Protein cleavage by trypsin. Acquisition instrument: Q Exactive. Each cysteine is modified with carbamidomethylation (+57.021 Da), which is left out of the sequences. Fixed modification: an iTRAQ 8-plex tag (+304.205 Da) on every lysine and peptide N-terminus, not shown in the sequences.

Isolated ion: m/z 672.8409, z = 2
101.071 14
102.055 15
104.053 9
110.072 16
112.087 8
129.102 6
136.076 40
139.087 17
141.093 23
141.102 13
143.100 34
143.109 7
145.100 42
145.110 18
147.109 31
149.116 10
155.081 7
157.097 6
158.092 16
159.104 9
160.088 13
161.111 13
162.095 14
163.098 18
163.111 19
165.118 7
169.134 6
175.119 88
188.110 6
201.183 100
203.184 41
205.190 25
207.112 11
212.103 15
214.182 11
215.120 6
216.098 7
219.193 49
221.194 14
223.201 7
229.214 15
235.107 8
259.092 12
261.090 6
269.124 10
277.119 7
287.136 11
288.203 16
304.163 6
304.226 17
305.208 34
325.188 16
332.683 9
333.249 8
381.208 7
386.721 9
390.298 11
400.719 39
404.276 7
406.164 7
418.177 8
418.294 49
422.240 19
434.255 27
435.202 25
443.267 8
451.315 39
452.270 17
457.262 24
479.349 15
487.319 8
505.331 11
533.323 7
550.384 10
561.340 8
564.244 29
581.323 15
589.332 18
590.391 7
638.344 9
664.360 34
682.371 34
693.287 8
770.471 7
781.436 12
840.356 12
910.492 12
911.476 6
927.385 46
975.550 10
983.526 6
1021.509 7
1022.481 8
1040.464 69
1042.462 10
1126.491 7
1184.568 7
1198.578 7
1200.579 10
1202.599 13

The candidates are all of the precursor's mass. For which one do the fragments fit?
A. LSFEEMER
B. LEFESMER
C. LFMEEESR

The peptide is LSFEEMER (A). How many b and y ions does each candidate match? 11 for A, 6 for B and 3 for C.

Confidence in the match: near certain, 99%
Interpreted peaks:
immonium E 102.055
immonium M 104.053
immonium R-17 112.087
y1-17 158.092
y1 175.119
y2-17 287.136
y2 304.163
a1 390.298
internal FEE 406.164
y3-17 418.177
b1 418.294
y3 435.202
b2-18 487.319
b2 505.331
y4 564.244
y5 693.287
b4 781.436
y6 840.356
b5 910.492
y7 927.385